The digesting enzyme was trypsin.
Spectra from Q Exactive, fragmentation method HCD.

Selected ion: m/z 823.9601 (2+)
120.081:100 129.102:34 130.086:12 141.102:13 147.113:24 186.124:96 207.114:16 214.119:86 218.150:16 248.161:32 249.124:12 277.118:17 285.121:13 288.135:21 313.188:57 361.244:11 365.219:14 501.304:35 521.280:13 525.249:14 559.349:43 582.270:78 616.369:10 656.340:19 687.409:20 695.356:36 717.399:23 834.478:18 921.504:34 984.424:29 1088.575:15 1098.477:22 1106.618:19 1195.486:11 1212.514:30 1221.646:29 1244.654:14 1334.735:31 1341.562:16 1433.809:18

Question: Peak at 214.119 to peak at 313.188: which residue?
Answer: The interval measures 99.069 and matches valine (V), residue mass 99.068.

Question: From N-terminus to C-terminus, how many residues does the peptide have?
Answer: The peptide has 15 residues.

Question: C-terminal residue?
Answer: The residue is lysine (K).

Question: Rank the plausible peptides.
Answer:
#1 NVVLDK[+57.0215]SFGAPTITK, 90%

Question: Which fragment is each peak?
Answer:
* 120.081 = Imm-F
* 186.124 = a(2)+
* 214.119 = b(2)+
* 313.188 = b(3)+
* 559.349 = y(5)+
* 129.102 = y(1)-H2O+
* 921.504 = y(9)+
* 248.161 = y(2)+
* 1334.735 = y(12)+
* 1221.646 = y(11)+
* 147.113 = y(1)+
* 717.399 = y(13)++
* 687.409 = y(7)+
* 1106.618 = y(10)+
* 1433.809 = y(13)+
* 834.478 = y(8)+
* 1088.575 = b(10)+
* 130.086 = y(1)-NH3+
* 361.244 = y(3)+

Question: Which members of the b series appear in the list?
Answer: b2, b3 and b10.

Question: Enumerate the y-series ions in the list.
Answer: y1, y2, y3, y5, y7, y8, y9, y10, y11, y12 and y13.

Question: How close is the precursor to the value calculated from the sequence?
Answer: The computed m/z is 823.9592; the error is therefore +1.0 ppm.